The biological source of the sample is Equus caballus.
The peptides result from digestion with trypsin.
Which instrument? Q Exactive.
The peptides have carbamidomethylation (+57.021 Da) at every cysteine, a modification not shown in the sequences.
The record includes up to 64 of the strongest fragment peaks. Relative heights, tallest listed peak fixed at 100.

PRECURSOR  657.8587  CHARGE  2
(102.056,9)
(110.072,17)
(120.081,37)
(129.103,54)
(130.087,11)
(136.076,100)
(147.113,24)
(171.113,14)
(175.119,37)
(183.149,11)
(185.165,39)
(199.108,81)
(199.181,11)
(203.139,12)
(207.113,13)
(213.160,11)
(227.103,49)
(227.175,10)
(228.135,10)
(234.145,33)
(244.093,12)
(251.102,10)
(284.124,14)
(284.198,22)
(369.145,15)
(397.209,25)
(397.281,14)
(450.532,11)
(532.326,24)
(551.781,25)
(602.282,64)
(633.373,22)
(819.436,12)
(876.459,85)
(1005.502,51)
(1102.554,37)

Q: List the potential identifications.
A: VLPEGGETPLFR
Probability correct: 99%

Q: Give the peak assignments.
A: 876.459 is y8, 1005.502 is y9, 185.165 is a2, 120.081 is imm(F), 175.119 is y1, 1102.554 is y10, 551.781 is y10++, 397.209 is internal LPEG, 532.326 is y4, 633.373 is y5, 284.124 is internal PEG, 819.436 is y7, 244.093 is internal EGG, 213.160 is b2, 102.056 is imm(E)

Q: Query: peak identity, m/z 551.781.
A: The annotation at m/z 551.781 is y10++, which stands for the last 10 residues (PEGGETPLFR), charge 2+.

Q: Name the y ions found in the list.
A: y1, y4, y5, y7, y8, y9 and y10.

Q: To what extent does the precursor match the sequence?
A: Taking 657.8563 as the calculated m/z, the error equals +3.7 ppm.

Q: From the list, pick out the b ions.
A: b2.